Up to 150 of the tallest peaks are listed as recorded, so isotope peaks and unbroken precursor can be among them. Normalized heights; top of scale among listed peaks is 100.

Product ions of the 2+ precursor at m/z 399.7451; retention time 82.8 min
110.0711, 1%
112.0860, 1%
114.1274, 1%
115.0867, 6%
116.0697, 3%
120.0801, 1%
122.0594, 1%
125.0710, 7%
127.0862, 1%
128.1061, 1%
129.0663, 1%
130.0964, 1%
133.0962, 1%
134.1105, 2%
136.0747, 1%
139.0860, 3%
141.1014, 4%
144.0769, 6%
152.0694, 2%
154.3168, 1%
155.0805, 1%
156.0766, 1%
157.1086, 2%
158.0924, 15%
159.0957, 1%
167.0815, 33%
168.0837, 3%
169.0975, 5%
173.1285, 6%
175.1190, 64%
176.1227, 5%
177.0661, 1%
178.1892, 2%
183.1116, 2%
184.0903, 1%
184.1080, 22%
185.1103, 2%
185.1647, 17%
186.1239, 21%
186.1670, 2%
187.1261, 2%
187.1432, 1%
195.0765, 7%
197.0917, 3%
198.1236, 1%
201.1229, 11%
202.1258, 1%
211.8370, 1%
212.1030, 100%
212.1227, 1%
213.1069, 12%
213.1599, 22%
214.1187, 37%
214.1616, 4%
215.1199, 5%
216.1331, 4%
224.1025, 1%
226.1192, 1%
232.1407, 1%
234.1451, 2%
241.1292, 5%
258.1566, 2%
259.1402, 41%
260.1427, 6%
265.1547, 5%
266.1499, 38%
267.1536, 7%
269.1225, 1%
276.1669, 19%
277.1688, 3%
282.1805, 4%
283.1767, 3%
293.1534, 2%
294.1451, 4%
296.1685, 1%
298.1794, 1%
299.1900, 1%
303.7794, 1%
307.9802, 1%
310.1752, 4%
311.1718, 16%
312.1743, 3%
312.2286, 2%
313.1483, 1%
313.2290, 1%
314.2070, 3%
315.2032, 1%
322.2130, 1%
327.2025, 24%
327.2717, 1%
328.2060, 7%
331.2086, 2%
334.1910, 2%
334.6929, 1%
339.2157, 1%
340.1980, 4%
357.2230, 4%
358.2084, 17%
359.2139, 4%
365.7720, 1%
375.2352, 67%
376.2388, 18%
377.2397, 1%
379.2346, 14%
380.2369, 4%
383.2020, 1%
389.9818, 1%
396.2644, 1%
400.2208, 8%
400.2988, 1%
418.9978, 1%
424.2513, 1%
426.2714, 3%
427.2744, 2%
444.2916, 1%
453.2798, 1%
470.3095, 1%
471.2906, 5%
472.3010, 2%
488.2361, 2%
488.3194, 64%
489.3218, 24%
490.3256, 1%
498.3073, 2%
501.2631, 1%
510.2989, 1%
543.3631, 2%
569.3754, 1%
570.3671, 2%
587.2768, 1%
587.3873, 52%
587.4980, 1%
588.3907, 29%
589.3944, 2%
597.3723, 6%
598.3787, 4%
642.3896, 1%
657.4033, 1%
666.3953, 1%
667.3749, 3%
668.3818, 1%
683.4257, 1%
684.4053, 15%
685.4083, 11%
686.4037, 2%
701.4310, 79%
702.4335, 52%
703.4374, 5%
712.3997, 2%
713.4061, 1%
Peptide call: PNVIVTR
Confidence: confident
Chemical formula: C35H63N11O10 | Error: -0.4 ppm | Intensity explained: 78% | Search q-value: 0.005 | Taxon: Mus musculus
Fragment assignments: b2 at 212.10, y6 at 701.43, y3 at 375.24, y1 at 175.12, y4 at 488.32, y6 iso1 at 702.43, y5 at 587.39, y2-NH3 at 259.14, int NV at 214.12, y5 iso1 at 588.39, y4 iso1 at 489.32, int NVI at 327.20, int VI at 213.16, a2 at 184.11, int NV-CO at 186.12, y2 at 276.17, y3 iso1 at 376.24, y3-NH3 at 358.21, int VI-CO at 185.16, b3 at 311.17, y1-NH3 at 158.09, y6-NH3 at 684.41, b2 iso1 at 213.11, int VT at 201.12, y6-NH3 iso1 at 685.41, b2-NH3 at 195.08, int NVI iso1 at 328.21, y2-NH3 iso1 at 260.14, int VT-CO at 173.13, y4-NH3 at 471.29, y6 iso2 at 703.44, y1 iso1 at 176.12, int NV iso1 at 215.12, y3-NH3 iso1 at 359.21, y3-H2O at 357.22, int VI iso1 at 214.16, b3-NH3 at 294.15, y2 iso1 at 277.17, int NVIV at 426.27, b3 iso1 at 312.17, int IVT at 314.21, a3 at 283.18, a2 iso1 at 185.11, int VI-CO iso1 at 186.17, y2-H2O at 258.16, int VIV at 312.23, int VT-H2O at 183.11, int NV-CO iso1 at 187.13, y5 iso2 at 589.39, y5-NH3 at 570.37, int NVIV iso1 at 427.27, y1-H2O at 157.11, y5-H2O at 569.38, y4-H2O at 470.31, y6-H2O at 683.43, int VT iso1 at 202.13, imm(R-NH3) at 112.09, y4 iso2 at 490.33, y3 iso2 at 377.24, b4 at 424.25, y1-NH3 iso1 at 159.10

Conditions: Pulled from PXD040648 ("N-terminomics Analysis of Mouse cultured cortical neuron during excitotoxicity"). The sample material stems from Mus musculus. Conditions of this sample: strain: C57BL/6; material: primary cortical neurons (embryonic, 7 days in vitro); medium: neurobasal medium with B27; extract: N-terminal peptide enrichment (TAILS); fraction: fraction 1. Digestion of the proteins employed trypsin. Instrument: LTQ Orbitrap; fragmentation: HCD.